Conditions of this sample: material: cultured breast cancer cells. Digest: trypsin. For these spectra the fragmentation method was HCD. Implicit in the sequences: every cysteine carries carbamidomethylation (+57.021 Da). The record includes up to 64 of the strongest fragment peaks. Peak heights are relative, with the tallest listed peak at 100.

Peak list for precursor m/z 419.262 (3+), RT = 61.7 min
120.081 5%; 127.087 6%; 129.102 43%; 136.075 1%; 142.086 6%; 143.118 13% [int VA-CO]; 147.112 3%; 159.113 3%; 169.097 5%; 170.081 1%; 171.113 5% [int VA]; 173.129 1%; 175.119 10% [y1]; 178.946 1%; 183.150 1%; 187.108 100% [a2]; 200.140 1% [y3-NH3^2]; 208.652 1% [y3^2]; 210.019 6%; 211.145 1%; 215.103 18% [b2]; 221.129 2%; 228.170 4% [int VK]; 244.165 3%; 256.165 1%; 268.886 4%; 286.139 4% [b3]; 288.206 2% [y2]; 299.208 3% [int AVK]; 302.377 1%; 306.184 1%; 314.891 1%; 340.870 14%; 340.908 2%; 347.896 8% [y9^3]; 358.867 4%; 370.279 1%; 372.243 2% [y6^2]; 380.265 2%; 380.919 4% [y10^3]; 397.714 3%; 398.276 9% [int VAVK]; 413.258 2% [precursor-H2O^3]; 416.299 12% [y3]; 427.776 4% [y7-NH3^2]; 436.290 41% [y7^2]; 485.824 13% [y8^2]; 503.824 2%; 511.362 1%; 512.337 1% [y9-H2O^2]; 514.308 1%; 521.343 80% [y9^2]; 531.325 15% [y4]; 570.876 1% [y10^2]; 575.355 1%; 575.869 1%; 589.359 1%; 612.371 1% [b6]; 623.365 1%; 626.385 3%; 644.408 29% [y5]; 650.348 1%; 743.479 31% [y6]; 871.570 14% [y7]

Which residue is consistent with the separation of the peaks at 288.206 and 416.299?
The interval measures 128.093 and matches lysine (K), residue mass 128.095.

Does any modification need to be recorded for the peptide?
No modifications to list.

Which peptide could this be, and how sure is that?
DVAVKVIDKLR (high)